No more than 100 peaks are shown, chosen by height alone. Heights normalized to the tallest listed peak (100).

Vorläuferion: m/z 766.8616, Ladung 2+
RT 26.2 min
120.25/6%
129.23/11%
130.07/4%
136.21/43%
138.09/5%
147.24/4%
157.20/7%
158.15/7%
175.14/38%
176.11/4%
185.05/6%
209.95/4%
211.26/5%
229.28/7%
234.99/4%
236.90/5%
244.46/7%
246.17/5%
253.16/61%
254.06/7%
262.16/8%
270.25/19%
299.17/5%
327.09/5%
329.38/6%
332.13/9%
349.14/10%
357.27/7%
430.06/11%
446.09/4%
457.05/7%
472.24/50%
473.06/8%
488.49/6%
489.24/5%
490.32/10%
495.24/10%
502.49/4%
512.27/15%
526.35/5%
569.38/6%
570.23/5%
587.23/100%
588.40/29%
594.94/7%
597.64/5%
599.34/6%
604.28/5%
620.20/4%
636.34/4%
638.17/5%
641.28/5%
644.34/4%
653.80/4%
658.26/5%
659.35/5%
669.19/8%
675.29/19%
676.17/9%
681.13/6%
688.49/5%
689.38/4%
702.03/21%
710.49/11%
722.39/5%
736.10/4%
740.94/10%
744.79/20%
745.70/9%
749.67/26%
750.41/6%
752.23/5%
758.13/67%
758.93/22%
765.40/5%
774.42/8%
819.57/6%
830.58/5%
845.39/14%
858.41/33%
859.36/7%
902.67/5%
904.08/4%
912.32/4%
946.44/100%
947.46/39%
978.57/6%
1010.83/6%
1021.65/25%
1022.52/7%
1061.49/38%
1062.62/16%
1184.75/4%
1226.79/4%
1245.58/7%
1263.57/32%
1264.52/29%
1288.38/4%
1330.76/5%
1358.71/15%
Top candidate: LRSDDTAVYYCAR
Match confidence: 0.99
Modifications: none; Elemental formula: C65H101N19O22S; Error: -0.2 ppm; Matched intensity: 68%; Backbone bonds with an ion: 12 of 12; Observed mass: 1531.709 Da
Ion assignments: 175.14 y1, 246.17 y2, 349.14 y3, 512.27 y4, 675.29 y5, 774.42 y6, 845.39 y7, 946.44 y8, 1061.49 y9, 1263.57 y11, 710.49 y12(2+), 270.25 b2, 357.27 b3, 472.24 b4, 587.23 b5, 858.41 b8, 1021.65 b9, 1358.71 b12, 157.20 y1-H2O, 158.15 y1-NH3, 332.13 y3-NH3, 495.24 y4-NH3, 658.26 y5-NH3, 1245.58 y11-H2O, 253.16 b2-NH3, 569.38 b5-H2O, 758.13 p-H2O(2+), 136.21 immonium Y, 473.06 b4+i, 588.40 b5+i, 676.17 y5+i, 859.36 b8+i, 947.46 y8+i, 1022.52 b9+i, 1062.62 y9+i, 1264.52 y11+i

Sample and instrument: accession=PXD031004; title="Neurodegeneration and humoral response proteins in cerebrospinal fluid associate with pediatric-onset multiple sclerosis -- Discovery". Material from Homo sapiens was analysed. Sample conditions: material: cerebrospinal fluid; time: first demyelinating attack. enzyme=trypsin. Acquisition instrument: Orbitrap Fusion. Low-resolution MS/MS; allow 0.5 m/z on fragment masses.